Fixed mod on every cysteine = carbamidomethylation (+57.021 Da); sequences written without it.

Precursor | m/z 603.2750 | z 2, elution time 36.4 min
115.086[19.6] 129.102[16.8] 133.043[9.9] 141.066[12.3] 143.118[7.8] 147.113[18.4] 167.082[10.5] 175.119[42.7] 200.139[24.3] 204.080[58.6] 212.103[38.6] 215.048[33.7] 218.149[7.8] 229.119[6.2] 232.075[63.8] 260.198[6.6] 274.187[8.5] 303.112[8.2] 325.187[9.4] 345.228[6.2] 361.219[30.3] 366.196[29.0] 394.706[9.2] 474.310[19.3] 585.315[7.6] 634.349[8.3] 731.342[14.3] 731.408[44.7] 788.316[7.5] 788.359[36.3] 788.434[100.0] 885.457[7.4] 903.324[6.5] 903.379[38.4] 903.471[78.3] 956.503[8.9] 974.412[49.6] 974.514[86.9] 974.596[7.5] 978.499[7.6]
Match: ACAN(deam)GPCLSVR 0.99
Modifications: deamidation on N4; Theoretical neutral mass: 1204.5329 Da; Share of listed intensity explained: 26%; Bond coverage: 7 of 10; Source protein: von Willebrand factor A domain-containing protein 5B2 (VWA5B2, Q8N398); Precursor neutral mass: 1204.535 Da; Stretches of unproven order: A1-C2, P6-L8
Identified fragments:
175.119,y1 +R
274.187,y2 +V
361.219,y3 +S
366.196,y6^2+ +PCL
394.706,y7^2+ +G
232.075,b2 +AC
303.112,b3 +A
204.080,a2
133.043,imm C(cam)

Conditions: Sample species: Homo sapiens. Recorded for this sample: clinical group: histologically normal; time: adult; material: adrenal gland; extract: SDS-PAGE gel protein fractionation; method: gel fractionation, LTQ Orbitrap Elite; fraction: 06. Digestion protease: trypsin. The peptide ions were fragmented by HCD.